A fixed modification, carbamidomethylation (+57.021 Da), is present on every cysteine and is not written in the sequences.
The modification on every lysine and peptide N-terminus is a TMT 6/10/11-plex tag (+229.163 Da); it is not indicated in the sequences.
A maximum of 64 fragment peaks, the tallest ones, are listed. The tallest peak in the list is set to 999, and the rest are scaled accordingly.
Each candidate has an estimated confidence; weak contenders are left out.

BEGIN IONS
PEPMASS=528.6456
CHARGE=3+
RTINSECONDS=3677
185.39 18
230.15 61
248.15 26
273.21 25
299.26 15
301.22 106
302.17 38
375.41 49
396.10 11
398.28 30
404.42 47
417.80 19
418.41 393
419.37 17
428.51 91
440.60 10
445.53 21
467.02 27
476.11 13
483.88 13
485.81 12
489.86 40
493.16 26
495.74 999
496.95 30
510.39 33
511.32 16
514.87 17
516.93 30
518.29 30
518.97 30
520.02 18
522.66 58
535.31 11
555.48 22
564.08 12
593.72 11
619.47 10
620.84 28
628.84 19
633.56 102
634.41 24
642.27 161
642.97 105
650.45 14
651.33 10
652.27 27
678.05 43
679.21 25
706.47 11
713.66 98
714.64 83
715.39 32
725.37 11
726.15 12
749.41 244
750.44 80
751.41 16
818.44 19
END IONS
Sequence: APPPSRPPPRPSV 99%
Theoretical neutral mass: 1582.9147 Da; Precursor mass error: +0.2 ppm; Matched intensity: 37%; Backbone bonds with an ion: 4 of 12; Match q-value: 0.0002; Neutral mass: 1582.915 Da; Stretches of unproven order: P3-R6, P8-V13
Fragment annotation:
| m/z | ion |
|---|---|
| 273.21 | a1+ |
| 301.22 | b1+ |
| 375.41 | y7++ |
| 398.28 | b2+ |
| 418.41 | b6++ |
| 428.51 | b10+++ or y12+++ |
| 467.02 | b7++ |
| 633.56 | y12-H2O++ or b10-NH3++ |
| 642.27 | y12++ or b10++ |
| 652.27 | y6+ |
| 749.41 | y7+ |
| 750.44 | y7+ isotope |

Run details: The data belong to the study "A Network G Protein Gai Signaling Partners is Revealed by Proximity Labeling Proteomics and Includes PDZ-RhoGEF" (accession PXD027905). Sample species: Homo sapiens. Enzyme: trypsin. The fragmentation method was CID, and the measurements were made on Orbitrap Fusion. MS2 resolution: low (0.5 m/z tolerance).